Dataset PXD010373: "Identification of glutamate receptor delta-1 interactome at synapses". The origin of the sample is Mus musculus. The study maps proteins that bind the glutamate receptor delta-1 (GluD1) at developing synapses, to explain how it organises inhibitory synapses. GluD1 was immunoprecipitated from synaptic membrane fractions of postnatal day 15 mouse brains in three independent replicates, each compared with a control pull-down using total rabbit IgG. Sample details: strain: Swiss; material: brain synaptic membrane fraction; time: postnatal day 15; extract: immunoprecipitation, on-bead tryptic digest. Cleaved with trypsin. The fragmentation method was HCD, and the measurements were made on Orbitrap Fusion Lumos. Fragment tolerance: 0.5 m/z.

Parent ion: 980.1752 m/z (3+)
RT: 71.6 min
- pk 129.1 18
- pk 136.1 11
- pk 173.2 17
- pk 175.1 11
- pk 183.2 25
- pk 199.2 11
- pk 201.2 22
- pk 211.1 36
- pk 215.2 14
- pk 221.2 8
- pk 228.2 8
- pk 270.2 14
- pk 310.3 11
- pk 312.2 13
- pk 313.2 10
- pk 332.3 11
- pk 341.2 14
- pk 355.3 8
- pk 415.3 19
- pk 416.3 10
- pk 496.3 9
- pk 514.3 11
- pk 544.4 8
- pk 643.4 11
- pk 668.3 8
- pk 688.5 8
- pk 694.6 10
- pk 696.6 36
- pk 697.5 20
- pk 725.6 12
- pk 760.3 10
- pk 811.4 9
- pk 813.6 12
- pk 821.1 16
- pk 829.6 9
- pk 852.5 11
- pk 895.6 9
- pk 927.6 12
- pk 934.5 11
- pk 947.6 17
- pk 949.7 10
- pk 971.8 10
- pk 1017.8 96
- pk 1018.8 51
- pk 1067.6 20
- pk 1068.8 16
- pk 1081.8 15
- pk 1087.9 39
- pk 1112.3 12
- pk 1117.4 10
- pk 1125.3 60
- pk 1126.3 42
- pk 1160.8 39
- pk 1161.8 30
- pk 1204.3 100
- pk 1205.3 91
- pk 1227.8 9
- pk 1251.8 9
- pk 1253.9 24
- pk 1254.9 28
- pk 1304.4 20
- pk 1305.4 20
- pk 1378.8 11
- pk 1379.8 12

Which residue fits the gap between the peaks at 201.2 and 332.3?
The gap equals 131.1 and corresponds to methionine (M), which has a residue mass of 131.0.

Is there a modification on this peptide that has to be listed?
Nope.

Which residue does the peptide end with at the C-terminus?
Arginine (R)

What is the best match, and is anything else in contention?
SLMTVSASQPFGELVPPRTEGPLQPSGR, probability 0.99

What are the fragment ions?
y1+ 175.1
y5+ 544.4
y8+ 811.4
y13++ 696.6
y17++ 895.6
y19++ 1017.8
y20++ 1081.8
y21++ 1125.3
y22++ 1160.8
y23++ 1204.3
y25++ 1304.4
b2+ 201.2
b3+ 332.3
b18++ 949.7
y2-NH3+ 215.2
b4-H2O+ 415.3
b5-H2O+ 514.3
a2+ 173.2